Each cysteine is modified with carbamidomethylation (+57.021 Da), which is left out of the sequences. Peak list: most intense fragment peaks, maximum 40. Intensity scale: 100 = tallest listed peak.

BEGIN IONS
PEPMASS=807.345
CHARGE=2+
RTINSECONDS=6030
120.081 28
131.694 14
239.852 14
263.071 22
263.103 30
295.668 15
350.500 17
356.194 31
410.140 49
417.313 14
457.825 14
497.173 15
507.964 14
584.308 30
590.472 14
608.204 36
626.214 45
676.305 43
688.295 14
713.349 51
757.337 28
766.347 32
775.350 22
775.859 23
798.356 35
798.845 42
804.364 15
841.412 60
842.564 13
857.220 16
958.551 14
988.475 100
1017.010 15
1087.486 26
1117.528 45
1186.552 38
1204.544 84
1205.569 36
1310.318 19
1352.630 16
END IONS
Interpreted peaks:
988.475 y(7)
1204.544 y(9)
841.412 y(6)
713.349 y(5)
410.140 b(3)
1117.528 y(8)
626.214 b(5)
676.305 y(10)^2
798.845 p-NH3^2
1186.552 y(9)-H2O
608.204 b(5)-H2O
356.194 y(3)
263.103 b(2)
584.308 y(4)
120.081 immonium F
775.859 p-CH4SO^2 iso1
263.071 int DM[Oxidation]
775.350 p-CH4SO^2
497.173 b(4)
Putative peptide: FDM[Oxidation]SEFQEK[Succinyl]HTV
P(correct): 90%
Alternative assignments: none close
Elemental formula: C70H100N16O26S | Backbone bonds with an ion: 8 of 11 | Protein's organism: Saccharomyces cerevisiae | Precursor neutral mass: 1612.675 Da | Peptide ends: one end was not made by the enzyme | Residues the ladder does not order: F1-D2, H10-V12

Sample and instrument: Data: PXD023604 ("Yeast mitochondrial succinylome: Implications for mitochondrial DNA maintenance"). Sample from Saccharomyces cerevisiae. Sample details: material: mitochondria (mitoplasts); genotype: wild type; extract: anti-succinyllysine enrichment. The digestion used trypsin. Setup: LTQ Orbitrap Elite, HCD.